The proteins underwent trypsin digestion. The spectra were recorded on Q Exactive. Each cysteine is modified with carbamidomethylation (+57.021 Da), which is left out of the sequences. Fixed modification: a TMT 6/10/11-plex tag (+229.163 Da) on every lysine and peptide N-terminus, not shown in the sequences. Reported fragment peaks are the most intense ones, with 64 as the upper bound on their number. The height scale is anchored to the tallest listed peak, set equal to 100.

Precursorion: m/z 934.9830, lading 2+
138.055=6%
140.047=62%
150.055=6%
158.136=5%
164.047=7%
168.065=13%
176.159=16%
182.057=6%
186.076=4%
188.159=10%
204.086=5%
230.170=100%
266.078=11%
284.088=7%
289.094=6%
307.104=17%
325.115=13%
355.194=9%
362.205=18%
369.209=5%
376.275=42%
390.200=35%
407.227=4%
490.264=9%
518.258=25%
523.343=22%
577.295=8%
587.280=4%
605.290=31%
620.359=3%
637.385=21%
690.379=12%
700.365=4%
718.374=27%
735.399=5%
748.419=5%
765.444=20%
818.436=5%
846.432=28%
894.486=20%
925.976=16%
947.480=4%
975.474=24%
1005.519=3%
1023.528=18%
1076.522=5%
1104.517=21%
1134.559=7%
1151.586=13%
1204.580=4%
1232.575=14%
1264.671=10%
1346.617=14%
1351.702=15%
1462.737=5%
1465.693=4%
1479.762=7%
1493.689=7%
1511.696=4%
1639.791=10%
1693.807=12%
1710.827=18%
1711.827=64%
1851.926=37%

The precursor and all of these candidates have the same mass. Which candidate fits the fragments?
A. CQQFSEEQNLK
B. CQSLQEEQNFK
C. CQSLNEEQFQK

B, sequence CQSLQEEQNFK.

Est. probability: 99%
Assignments: 376.275 y(1) +K, 523.343 y(2) +F, 637.385 y(3) +N, 765.444 y(4) +Q, 894.486 y(5) +E, 1023.528 y(6) +E, 1151.586 y(7) +Q, 1264.671 y(8) +L, 1351.702 y(9) +S, 1479.762 y(10) +Q, 390.200 b(1) +C, 518.258 b(2) +Q, 605.290 b(3) +S, 718.374 b(4) +L, 846.432 b(5) +Q, 975.474 b(6) +E, 1104.517 b(7) +E, 1232.575 b(8) +Q, 1346.617 b(9) +N, 1493.689 b(10) +F, 620.359 y(3)-17, 748.419 y(4)-17, 1005.519 y(6)-18, 1134.559 y(7)-17, 1462.737 y(10)-17, 587.280 b(3)-18, 700.365 b(4)-18, 362.205 a(1), 490.264 a(2), 577.295 a(3), 690.379 a(4), 818.436 a(5), 947.480 a(6), 1076.522 a(7), 1204.580 a(8), 1465.693 a(10), 925.976 parent-18^2, 230.170 whole tag